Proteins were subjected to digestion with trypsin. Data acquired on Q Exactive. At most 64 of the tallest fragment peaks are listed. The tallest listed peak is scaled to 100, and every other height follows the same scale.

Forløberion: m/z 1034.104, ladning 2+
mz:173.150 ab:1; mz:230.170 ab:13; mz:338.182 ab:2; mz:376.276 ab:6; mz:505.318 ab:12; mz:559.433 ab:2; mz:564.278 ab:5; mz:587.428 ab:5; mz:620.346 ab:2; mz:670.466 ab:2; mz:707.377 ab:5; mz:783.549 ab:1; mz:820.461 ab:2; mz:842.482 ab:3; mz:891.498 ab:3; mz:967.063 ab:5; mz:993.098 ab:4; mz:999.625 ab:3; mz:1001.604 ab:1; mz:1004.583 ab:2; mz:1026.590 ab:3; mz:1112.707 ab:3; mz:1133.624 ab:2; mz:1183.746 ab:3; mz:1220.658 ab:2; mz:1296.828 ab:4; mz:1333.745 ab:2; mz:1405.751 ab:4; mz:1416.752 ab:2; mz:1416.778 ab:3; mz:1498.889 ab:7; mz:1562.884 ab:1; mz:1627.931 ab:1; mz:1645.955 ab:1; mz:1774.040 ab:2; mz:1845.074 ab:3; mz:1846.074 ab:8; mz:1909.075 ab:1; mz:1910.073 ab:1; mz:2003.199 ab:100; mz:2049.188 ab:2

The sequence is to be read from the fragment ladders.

Precursor at m/z 1034.104 and 2+, hence neutral mass 2066.193 Da.

y series (read from the C-terminus; start 19.018, water plus a proton):
y1 376.276: +357.258 = K(+229.16)
y2 505.318: +129.042 = E
y3 620.346: +115.028 = D
y4 707.377: +87.031 = S
y5 820.461: +113.084 = L/I
y6 891.498: +71.037 = A
y7 1004.583: +113.085 = L/I
y8 1133.624: +129.041 = E
y9 1220.658: +87.034 = S
y10 1333.745: +113.087 = L/I
From the end of the y ladder to the whole peptide (MH+): 733.46 = maybe K(+229.16) + M(+15.99), after taking off the terminal +229.16; order not shown

Beginning at a proton (1.007), read the b ions from the N-terminus:
b1 587.428: +586.421 = K(+229.16) with the terminal +229.16
b 1562.884: +975.456 = an unread stretch
Subtract the last b ion from the whole peptide (MH+, less water): 486.31 = maybe E + K(+229.16); order not shown

Joining the ladders at b 587.428 and y 1333.745: 147.04 = M(+15.99)

The matched peptide reads [TMT6plex]-K[TMT6plex]M[Oxidation]LSEIAISDEK[TMT6plex] and has a calculated mass of 2066.190 Da. These steps cannot tell L from I.

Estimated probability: 0.99
Peaks accounted for: 376.276 (y1) | 505.318 (y2) | 620.346 (y3) | 707.377 (y4) | 820.461 (y5) | 891.498 (y6) | 1004.583 (y7) | 1133.624 (y8) | 1220.658 (y9) | 1333.745 (y10) | 587.428 (b1) | 1562.884 (b10) | 1416.778 (y11-64) | 670.466 (b2-64) | 783.549 (b3-64) | 999.625 (b5-64) | 1112.707 (b6-64) | 1183.746 (b7-64) | 1296.828 (b8-64) | 1498.889 (b10-64) | 1627.931 (b11-64) | 559.433 (a1) | 230.170 (cleaved tag)